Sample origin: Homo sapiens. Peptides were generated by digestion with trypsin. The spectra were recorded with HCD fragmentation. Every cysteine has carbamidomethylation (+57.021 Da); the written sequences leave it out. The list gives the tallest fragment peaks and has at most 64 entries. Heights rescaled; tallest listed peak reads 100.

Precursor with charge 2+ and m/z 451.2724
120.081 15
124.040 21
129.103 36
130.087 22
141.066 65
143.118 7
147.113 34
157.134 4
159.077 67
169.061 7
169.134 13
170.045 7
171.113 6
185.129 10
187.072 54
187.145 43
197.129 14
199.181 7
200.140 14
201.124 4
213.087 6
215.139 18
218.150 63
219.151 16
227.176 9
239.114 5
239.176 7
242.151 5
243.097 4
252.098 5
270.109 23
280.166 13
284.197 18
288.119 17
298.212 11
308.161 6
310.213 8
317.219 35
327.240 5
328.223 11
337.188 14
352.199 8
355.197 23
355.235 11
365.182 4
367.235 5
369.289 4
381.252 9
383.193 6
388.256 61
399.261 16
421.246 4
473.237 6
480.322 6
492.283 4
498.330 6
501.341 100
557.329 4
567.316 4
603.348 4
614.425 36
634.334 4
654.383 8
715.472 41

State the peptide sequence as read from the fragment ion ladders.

For the precursor at m/z 451.2724 in charge state 2+, the neutral mass is 900.530 Da.

The y series goes from the C-terminus, and its starting value is water plus a proton (19.018):
y1 147.113: +128.095 = K
y2 218.150: +71.037 = A
y3 317.219: +99.069 = V
y4 388.256: +71.037 = A
y5 501.341: +113.085 = L/I
y6 614.425: +113.084 = L/I
y7 715.472: +101.047 = T
Difference between MH+ and the last y ion: 186.07 = a gap that could be W, or A + D, or E + G

b ions in order from the N-terminus, measured from a proton (1.007):
b ion 187.072: +186.065 = a gap that could be W, or A + D, or E + G
b ion 288.119: +101.047 = T

These steps get as far as <gap 186.065>TLLAVAK, leaving the gaps open. I and L are not distinguished.

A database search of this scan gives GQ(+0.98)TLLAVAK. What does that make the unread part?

GQ(+0.98) accounts for the 186.065 gap (calc. 186.064).
Total: 900.528 Da calculated, 900.530 Da from the precursor.

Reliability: 0.99
Marked peaks:
mz,ion
129.103,y1-H2O
130.087,y1-NH3
143.118,internal AV-CO
147.113,y1
157.134,internal LA-CO
159.077,a2
169.061,b2-H2O
170.045,b2-NH3
171.113,internal AV
185.129,internal LA
187.072,b2
187.145,internal TL-CO
197.129,internal TL-H2O
199.181,internal LL-CO
200.140,y2-H2O
201.124,y2-NH3
215.139,internal TL
218.150,y2
227.176,internal LL
242.151,internal AVA
270.109,b3-H2O
284.197,internal LAV
288.119,b3
298.212,internal LLA
310.213,internal TLL-H2O
317.219,y3
328.223,internal TLL
355.235,internal LAVA
383.193,b4-H2O
388.256,y4
399.261,internal TLLA
501.341,y5
567.316,b6-H2O
614.425,y6
715.472,y7